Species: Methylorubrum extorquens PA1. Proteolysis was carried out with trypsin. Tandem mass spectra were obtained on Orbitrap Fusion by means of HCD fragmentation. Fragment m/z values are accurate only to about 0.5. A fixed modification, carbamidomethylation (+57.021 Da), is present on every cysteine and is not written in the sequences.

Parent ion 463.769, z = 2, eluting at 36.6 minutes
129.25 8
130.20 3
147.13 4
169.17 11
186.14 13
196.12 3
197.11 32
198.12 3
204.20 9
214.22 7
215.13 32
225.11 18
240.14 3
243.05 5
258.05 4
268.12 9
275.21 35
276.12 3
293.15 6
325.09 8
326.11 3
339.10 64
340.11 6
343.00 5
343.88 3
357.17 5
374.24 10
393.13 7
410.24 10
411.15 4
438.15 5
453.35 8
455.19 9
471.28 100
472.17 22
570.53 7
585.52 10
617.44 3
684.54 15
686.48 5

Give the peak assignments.
y1 = 147.13, y2-H2O = 186.14, y2 = 204.20, a2 = 215.13, b2-H2O = 225.11, b2 = 243.05, y3 = 275.21, b3-H2O = 339.10, y4 = 374.24, y5-H2O = 453.35, y5 = 471.28, y5 13C = 472.17, y6 = 570.53, y7 = 684.54

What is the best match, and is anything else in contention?
  ELNVPVAGK - 99%